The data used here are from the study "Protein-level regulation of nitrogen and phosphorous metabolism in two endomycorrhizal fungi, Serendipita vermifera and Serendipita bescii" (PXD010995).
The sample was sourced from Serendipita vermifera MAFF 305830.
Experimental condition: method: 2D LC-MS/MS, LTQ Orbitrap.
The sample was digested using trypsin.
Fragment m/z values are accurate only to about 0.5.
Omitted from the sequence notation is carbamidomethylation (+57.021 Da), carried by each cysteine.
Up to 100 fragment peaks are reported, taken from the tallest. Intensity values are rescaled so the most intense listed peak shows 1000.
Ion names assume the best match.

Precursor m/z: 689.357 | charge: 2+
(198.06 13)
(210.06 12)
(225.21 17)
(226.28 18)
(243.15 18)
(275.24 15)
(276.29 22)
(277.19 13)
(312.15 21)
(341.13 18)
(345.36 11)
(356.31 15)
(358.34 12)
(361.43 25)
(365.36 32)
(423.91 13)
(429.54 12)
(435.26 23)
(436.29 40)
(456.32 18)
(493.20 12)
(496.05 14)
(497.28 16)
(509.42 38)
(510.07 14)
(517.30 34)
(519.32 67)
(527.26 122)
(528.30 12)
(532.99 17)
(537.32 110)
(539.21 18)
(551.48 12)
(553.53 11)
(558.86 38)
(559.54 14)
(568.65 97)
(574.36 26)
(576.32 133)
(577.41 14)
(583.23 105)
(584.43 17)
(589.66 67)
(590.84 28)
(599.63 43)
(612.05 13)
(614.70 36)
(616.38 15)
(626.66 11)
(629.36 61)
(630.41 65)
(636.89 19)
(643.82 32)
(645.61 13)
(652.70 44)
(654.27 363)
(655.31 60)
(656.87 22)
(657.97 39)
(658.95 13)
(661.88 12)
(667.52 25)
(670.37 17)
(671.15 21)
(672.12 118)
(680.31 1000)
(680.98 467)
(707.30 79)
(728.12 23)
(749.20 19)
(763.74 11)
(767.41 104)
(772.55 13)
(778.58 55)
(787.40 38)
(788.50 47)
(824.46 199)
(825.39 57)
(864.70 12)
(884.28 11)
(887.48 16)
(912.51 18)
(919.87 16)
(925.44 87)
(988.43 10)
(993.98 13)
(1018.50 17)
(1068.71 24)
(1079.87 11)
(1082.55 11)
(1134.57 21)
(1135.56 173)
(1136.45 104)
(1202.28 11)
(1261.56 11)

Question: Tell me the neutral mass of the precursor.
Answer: The value is 1376.699 Da, the product of (m/z − 1.00728) and 2.

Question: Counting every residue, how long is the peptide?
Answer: Length: 13 residues.

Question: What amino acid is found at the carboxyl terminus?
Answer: K, that is, lysine.

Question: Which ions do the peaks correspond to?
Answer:
y5 583.23
y6 654.27
y7 767.41
y8 824.46
y9 925.44
y11 1135.56
y11²⁺ 568.65
b4-H2O 435.26
b4-NH3 436.29
b5-NH3 537.32
b7-NH3 707.30
a3 312.15
precursor-H2O²⁺ 680.31
y6 M+1 655.31
y8 M+1 825.39
y11 M+1 1136.45

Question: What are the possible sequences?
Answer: QNPITGIASEGYK (very strong)

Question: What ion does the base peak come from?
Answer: Assignment for m/z 680.31: precursor-H2O²⁺, i.e. the whole peptide after loss of water.